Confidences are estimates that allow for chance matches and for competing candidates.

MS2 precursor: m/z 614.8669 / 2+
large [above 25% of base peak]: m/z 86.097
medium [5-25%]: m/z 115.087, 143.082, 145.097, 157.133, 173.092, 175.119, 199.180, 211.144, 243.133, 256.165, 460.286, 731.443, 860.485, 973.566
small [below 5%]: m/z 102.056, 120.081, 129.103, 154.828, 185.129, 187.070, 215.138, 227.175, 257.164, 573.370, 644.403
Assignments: 175.119: y1+ +R, 460.286: y4+ +SVV, 573.370: y5+ +L, 644.403: y6+ +A, 731.443: y7+ +S, 860.485: y8+ +E, 973.566: y9+ +L, 143.082: b2+ +AA, 256.165: b3+ +I, 257.164: y2-NH3+, 115.087: a2+, 157.133: int. AI-CO, 185.129: int. AI, 199.180: int. IL-CO, 215.138: int. LE-CO, 227.175: int. IL, 243.133: int. LE, 86.097: immonium L/I, 102.056: immonium E
Candidate peptides: {"AAILESALSVVR": "confident, 99%"}
Modified residues: none | Formula: C54H97N15O17 | Share of listed intensity explained: 89% | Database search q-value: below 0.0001 | Observed mass: 1227.719 Da

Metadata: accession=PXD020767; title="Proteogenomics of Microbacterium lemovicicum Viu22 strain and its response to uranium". Species sampled: Microbacterium sp. LEw-1055. Sample conditions: strain: Viu22. Proteins were proteolysed with trypsin. The experiment used Q Exactive HF as its mass spectrometer.